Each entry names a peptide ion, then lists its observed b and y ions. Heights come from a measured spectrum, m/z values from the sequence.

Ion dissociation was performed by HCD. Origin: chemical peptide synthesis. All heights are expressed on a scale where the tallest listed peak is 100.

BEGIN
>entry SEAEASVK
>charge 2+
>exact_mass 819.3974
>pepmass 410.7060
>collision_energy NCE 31
mz|rel. int.|label
147.113|18.81|y1
217.082|49.68|b2
246.181|15.84|y2
288.119|8.57|b3
302.669|0.36|y6++
333.213|21.12|y3
404.250|32.42|y4
488.199|0.68|b5
533.293|21.45|y5
604.330|100.00|y6
733.373|7.36|y7
END

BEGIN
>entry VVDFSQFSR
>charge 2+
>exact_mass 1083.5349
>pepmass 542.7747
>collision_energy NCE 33
mz|rel. int.|label
175.119|4.57|y1
199.144|18.14|b2
262.151|3.20|y2
269.143|0.15|y4++
312.659|0.16|y5++
314.171|11.61|b3
386.193|0.56|y6++
409.219|5.34|y3
461.239|0.22|b4
493.241|0.24|y8++
537.278|6.79|y4
548.271|0.17|b5
624.310|23.97|y5
771.378|31.18|y6
886.405|100.00|y7
985.474|13.24|y8
END

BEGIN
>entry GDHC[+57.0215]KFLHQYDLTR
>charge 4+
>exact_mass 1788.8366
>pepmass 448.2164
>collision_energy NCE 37
mz|rel. int.|label
173.056|6.21|b2
175.119|63.38|y1
195.129|0.86|y3++
276.167|81.40|y2
299.624|1.63|b5++
310.115|36.30|b3
332.489|3.09|b8+++
373.158|3.68|b6++
375.175|1.51|b9+++
389.251|100.00|y3
398.208|23.21|y9+++
429.700|3.01|b7++
466.733|16.31|y7++
470.145|12.49|b4
498.229|24.17|b8++
504.278|77.64|y4
523.275|2.20|y8++
539.249|1.15|b13+++
562.259|6.23|b9++
596.809|0.84|y9++
598.240|4.91|b5
667.341|37.01|y5
701.304|1.51|b11++
745.309|3.64|b6
795.400|23.02|y6
858.393|3.25|b7
932.458|5.44|y7
995.452|1.97|b8
1045.542|1.24|y8
1192.611|0.94|y9
END

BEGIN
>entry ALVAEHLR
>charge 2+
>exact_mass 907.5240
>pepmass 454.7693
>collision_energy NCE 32
mz|rel. int.|label
175.119|13.53|y1
185.128|53.03|b2
277.656|2.63|y4++
284.197|10.08|b3
288.203|6.16|y2
313.174|17.40|y5++
355.234|1.46|b4
362.709|28.39|y6++
419.251|4.97|y7++
425.262|22.91|y3
554.305|29.13|y4
621.336|0.79|b6
625.342|100.00|y5
724.410|81.98|y6
837.494|2.02|y7
END

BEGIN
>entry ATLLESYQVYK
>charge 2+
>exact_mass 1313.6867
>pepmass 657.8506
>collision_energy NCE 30
mz|rel. int.|label
147.113|9.84|y1
173.092|19.36|b2
286.176|19.13|b3
310.176|20.91|y2
399.260|6.90|b4
409.245|13.10|y3
515.266|2.82|y8++
528.303|2.28|b5
537.303|9.20|y4
571.808|1.10|y9++
700.366|12.21|y5
778.398|0.85|b7
787.398|47.95|y6
906.457|0.77|b8
916.441|100.00|y7
1029.525|65.38|y8
1142.609|22.06|y9
END

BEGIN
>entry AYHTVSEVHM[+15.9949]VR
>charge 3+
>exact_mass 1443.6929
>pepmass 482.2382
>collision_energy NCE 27
mz|rel. int.|label
175.119|9.37|y1
235.108|8.54|b2
274.187|8.13|y2
279.644|37.57|y4++
329.179|52.19|y5++
372.167|45.62|b3
394.682|2.59|b7++
421.223|28.55|y3
437.216|43.53|y7++
473.214|24.83|b4
486.750|27.42|y8++
512.746|9.73|b9++
537.274|100.00|y9++
558.282|35.79|y4
572.283|7.77|b5
605.803|64.75|y10++
657.350|8.96|y5
687.335|2.33|y11++
786.393|2.81|y6
788.357|16.61|b7
873.425|20.74|y7
887.426|8.67|b8
972.493|7.00|y8
1073.541|3.28|y9
END

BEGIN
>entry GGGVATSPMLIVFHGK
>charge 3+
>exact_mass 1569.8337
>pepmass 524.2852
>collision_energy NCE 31
mz|rel. int.|label
115.050|5.61|b2
147.113|7.04|y1
172.072|16.50|b3
204.134|9.15|y2
271.140|18.03|b4
294.169|1.49|y5++
341.193|12.55|y3
342.177|11.53|b5
350.711|2.75|y6++
407.253|3.28|y7++
472.773|2.33|y8++
488.262|23.41|y4
521.299|100.00|y9++
530.257|4.26|b7
564.815|48.07|y10++
587.330|36.16|y5
615.339|13.71|y11++
650.858|30.40|y12++
700.414|38.60|y6
813.498|25.02|y7
944.539|9.77|y8
1041.591|29.69|y9
1128.623|7.06|y10
END

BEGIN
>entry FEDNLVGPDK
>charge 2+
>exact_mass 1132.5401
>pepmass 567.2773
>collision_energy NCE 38
mz|rel. int.|label
147.113|13.66|y1
258.145|1.22|y5++
262.140|7.69|y2
277.118|16.50|b2
359.193|30.71|y3
392.145|4.56|b3
416.214|100.00|y4
506.188|2.91|b4
515.282|28.20|y5
619.272|2.86|b5
628.366|7.78|y6
742.409|8.70|y7
857.436|25.00|y8
986.479|10.00|y9
END

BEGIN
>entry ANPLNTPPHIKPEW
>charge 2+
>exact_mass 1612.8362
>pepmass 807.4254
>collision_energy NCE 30
mz|rel. int.|label
186.087|41.21|b2
205.097|4.62|y1
283.140|34.86|b3
334.140|4.81|y2
396.224|16.27|b4
431.193|75.78|y3
453.745|1.39|y7++
502.272|16.26|y8++
510.267|5.67|b5
528.285|1.13|b10++
552.795|1.64|y9++
559.287|38.75|y4
609.817|5.38|y10++
611.315|15.28|b6
666.359|4.27|y11++
672.372|7.70|y5
705.380|1.73|b13++
708.367|0.69|b7
714.885|92.92|y12++
771.907|2.53|y13++
809.430|11.82|y6
906.483|14.72|y7
942.479|5.14|b9
1003.536|100.00|y8
1055.563|6.37|b10
1104.584|24.04|y9
1183.658|9.66|b11
1218.627|30.93|y10
1331.711|6.67|y11
1428.763|9.75|y12
END

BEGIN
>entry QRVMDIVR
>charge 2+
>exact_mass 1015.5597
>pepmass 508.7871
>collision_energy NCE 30
mz|rel. int.|label
175.119|80.86|y1
274.187|5.92|y2
285.167|8.44|b2
315.655|1.50|b5++
387.271|91.85|y3
444.758|4.83|y7++
502.298|13.23|y4
515.276|2.56|b4
630.303|100.00|b5
633.339|19.91|y5
732.407|31.98|y6
743.387|37.26|b6
842.455|30.49|b7
END

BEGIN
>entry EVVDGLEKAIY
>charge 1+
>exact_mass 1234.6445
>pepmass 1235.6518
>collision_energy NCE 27
mz|rel. int.|label
443.214|100.00|b4
793.445|13.29|y7
908.472|1.35|y8
1054.578|2.11|b10
1106.609|2.21|y10
END

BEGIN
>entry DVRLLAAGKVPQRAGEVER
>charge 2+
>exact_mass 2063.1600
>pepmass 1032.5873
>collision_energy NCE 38
mz|rel. int.|label
175.119|84.52|y1
215.103|20.18|b2
304.162|5.26|y2
371.204|36.28|b3
403.230|23.17|y3
484.288|9.03|b4
532.273|5.60|y4
589.294|8.71|y5
597.372|8.67|b5
634.857|2.46|y11++
660.331|20.81|y6
668.409|7.68|b6
702.925|6.38|b13++
739.446|6.51|b7
796.468|3.92|b8
816.432|4.46|y7
831.476|19.53|b16++
847.489|10.67|y16++
881.010|7.91|b17++
924.562|24.73|b9
945.531|100.00|b18++
975.074|72.17|y18++
1041.544|6.29|y9
END